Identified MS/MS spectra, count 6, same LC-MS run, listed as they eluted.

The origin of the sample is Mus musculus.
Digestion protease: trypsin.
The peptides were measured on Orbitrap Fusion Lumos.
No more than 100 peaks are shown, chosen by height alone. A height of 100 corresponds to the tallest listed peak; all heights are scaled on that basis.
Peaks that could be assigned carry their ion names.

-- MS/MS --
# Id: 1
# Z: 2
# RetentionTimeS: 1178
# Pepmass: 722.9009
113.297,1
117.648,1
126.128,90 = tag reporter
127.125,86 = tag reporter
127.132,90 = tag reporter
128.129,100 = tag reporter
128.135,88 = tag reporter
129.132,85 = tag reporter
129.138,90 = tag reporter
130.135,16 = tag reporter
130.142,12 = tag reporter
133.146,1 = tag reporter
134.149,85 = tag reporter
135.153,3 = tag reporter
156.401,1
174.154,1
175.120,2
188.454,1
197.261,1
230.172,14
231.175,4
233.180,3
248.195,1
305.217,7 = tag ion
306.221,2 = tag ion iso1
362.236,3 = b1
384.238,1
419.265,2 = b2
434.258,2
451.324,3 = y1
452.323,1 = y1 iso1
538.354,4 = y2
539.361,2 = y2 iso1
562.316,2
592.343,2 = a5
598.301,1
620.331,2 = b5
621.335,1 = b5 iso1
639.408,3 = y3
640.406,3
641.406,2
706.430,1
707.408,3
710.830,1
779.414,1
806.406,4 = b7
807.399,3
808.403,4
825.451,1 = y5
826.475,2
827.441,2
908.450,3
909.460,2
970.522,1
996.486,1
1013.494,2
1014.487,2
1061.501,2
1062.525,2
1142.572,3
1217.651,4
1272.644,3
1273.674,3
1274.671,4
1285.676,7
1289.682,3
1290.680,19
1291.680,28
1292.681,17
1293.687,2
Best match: [TMTpro]-GGGGSGETSK[TMTpro]
Chance of being right: 0.90
Molecular formula: C47[13C]14H103N13[15N]4O22
Precursor mass error: +4.0 ppm
Measured neutral mass: 1443.787 Da
Residues whose order the peaks leave open: G3-S5, G6-E7

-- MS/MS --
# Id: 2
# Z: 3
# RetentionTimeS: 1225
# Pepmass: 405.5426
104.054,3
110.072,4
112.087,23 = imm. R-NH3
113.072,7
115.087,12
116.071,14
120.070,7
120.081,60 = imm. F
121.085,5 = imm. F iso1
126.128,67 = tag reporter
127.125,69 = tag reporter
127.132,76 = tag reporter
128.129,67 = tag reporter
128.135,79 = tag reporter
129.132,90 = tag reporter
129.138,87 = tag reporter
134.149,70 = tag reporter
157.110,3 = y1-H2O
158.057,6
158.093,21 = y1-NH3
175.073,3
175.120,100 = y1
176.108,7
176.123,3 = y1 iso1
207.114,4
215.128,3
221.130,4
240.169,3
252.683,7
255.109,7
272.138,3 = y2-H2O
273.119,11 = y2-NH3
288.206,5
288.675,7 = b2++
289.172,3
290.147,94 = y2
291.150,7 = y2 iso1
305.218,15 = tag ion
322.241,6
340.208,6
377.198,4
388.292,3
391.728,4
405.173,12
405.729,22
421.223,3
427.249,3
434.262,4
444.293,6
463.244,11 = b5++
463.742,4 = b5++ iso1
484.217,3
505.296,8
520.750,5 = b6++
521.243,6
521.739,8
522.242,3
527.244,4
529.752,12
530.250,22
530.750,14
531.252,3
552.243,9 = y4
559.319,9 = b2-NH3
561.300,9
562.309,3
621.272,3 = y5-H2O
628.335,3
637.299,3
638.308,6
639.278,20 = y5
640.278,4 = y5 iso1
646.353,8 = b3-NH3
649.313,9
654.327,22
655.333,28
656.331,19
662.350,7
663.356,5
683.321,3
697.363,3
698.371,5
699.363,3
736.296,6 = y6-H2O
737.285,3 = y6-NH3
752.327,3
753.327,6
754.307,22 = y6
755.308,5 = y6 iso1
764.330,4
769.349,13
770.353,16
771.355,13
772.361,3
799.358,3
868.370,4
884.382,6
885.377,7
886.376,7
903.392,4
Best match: [TMTpro]-RDSFDDR
Chance of being right: 0.95
Molecular formula: C44[13C]7H80N14[15N]2O18
Precursor mass error: +3.9 ppm
Measured neutral mass: 1213.606 Da
Residues whose order the peaks leave open: F4-D5

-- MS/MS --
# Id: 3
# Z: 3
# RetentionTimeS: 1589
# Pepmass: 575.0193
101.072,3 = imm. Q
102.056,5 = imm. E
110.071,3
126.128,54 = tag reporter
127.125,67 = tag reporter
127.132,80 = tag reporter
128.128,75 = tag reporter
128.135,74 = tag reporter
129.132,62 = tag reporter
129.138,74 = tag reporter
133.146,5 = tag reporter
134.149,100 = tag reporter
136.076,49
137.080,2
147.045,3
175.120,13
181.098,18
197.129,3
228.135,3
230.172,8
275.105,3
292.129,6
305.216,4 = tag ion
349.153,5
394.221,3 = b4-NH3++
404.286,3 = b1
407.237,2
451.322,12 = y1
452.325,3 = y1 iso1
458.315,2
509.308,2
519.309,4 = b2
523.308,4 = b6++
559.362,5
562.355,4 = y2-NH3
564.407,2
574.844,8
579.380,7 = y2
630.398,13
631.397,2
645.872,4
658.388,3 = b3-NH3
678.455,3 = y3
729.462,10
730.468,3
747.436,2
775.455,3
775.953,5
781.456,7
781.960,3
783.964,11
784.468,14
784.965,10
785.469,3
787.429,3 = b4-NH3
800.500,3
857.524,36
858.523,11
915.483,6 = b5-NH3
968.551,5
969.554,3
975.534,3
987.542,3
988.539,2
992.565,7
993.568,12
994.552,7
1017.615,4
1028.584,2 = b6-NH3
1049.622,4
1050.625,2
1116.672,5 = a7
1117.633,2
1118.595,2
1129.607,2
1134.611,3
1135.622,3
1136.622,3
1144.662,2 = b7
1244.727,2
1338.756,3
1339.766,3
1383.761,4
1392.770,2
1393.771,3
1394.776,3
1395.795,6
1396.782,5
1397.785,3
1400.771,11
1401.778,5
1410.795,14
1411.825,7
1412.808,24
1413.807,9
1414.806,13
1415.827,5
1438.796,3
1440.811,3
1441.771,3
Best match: [TMTpro]-VDREQLVQK[TMTpro]
Chance of being right: 0.90
Molecular formula: C63[13C]14H133N17[15N]4O22
Precursor mass error: +4.4 ppm
Measured neutral mass: 1722.036 Da
Residues whose order the peaks leave open: R3-L6

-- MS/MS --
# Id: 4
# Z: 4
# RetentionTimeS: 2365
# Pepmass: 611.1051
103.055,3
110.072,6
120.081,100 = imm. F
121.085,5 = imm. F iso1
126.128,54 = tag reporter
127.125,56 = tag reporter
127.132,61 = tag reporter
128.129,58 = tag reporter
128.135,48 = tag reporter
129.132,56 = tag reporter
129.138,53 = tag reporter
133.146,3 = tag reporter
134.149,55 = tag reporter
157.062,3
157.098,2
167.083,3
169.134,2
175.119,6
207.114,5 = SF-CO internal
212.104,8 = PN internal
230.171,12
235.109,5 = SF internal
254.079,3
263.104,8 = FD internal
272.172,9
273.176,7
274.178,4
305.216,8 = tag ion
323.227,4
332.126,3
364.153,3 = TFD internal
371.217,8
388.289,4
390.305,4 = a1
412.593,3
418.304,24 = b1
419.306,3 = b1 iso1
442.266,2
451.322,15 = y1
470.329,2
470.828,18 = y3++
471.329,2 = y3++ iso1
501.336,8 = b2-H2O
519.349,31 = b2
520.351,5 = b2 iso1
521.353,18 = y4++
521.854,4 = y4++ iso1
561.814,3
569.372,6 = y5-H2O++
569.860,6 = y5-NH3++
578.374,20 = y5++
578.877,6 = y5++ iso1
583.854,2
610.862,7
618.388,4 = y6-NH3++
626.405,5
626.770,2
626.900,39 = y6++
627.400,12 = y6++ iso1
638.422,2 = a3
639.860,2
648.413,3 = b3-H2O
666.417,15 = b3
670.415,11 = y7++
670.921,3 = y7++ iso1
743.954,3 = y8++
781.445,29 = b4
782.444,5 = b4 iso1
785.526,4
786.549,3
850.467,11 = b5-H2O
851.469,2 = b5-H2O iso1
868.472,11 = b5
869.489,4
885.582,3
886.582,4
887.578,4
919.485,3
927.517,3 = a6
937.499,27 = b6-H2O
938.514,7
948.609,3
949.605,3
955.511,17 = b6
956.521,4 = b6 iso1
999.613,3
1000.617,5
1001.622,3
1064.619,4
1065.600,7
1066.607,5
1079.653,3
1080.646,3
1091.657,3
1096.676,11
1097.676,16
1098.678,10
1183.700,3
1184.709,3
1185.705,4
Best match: [TMTpro]-LTFDSSFSPNTGK[TMTpro]K[TMTpro]
Chance of being right: 0.99
Molecular formula: C92[13C]21H180N20[15N]6O32
Precursor mass error: +5.3 ppm
Measured neutral mass: 2440.391 Da
Residues whose order the peaks leave open: G12-K13

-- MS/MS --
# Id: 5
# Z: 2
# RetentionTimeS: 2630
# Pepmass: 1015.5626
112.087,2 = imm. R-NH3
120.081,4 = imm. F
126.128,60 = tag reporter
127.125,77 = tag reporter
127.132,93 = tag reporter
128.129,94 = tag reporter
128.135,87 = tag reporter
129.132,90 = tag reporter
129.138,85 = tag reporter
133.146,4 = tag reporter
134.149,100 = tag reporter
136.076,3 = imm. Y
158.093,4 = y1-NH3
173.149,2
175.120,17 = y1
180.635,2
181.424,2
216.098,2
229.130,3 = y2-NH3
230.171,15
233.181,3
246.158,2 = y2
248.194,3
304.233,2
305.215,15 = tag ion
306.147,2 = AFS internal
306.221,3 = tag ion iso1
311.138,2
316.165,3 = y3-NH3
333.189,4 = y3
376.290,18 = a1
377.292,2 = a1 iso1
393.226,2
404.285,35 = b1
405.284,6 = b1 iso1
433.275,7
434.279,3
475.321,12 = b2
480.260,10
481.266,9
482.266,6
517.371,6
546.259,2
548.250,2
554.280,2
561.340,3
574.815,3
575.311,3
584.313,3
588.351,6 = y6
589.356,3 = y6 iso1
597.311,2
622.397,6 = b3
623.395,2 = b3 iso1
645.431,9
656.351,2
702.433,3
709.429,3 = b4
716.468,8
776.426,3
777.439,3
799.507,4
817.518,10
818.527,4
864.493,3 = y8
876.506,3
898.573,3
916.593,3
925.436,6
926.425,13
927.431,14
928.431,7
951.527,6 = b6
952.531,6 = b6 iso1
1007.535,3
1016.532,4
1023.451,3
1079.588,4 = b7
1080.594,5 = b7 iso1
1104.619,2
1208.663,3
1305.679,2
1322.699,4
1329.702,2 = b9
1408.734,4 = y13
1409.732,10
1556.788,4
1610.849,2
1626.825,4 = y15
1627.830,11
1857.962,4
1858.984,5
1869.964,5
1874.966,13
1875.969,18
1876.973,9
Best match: [TMTpro]-VAFSNQQSYIAAISAR
Chance of being right: 0.99
Molecular formula: C84[13C]7H145N23[15N]2O27
Precursor mass error: +9.3 ppm
Measured neutral mass: 2029.111 Da
Residues whose order the peaks leave open: N5-Q6, A11-I13
Probable second peptide in the scan: [TMTpro]-QQSQVLDAMQDSFAR, 2+, precursor 1014.52. Ions: y3 393.23, y4 480.26, b4 776.43, b9 1305.68

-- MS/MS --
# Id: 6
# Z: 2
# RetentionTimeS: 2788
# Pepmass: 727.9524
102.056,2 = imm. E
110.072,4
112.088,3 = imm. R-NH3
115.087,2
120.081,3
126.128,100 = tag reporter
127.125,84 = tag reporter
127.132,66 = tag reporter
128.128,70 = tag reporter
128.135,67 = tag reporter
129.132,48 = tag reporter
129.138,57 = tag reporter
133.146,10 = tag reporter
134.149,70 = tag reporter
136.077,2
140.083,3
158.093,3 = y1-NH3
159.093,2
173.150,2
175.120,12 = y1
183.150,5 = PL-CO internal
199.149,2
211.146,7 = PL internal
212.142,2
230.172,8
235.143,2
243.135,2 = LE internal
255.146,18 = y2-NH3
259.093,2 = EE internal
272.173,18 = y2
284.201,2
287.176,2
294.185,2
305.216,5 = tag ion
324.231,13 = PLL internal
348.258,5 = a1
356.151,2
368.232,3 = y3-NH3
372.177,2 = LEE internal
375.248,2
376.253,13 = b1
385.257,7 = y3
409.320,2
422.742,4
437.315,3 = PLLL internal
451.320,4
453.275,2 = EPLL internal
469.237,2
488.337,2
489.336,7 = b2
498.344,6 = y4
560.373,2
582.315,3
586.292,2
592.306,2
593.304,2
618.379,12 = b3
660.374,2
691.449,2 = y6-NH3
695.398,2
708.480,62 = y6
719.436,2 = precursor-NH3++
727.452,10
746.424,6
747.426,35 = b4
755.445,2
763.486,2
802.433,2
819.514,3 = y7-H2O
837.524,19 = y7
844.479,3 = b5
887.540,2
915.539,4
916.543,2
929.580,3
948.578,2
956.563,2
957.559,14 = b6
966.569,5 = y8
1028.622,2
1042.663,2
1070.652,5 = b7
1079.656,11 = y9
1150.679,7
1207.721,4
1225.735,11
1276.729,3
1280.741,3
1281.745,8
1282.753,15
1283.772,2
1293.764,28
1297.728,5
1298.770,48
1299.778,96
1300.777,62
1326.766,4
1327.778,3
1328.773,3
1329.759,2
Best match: [TMTpro]-ALEEPLLLPR
Chance of being right: 0.99
Molecular formula: C61[13C]7H116N14[15N]2O18
Precursor mass error: +5.0 ppm
Measured neutral mass: 1453.890 Da
Residues whose order the peaks leave open: none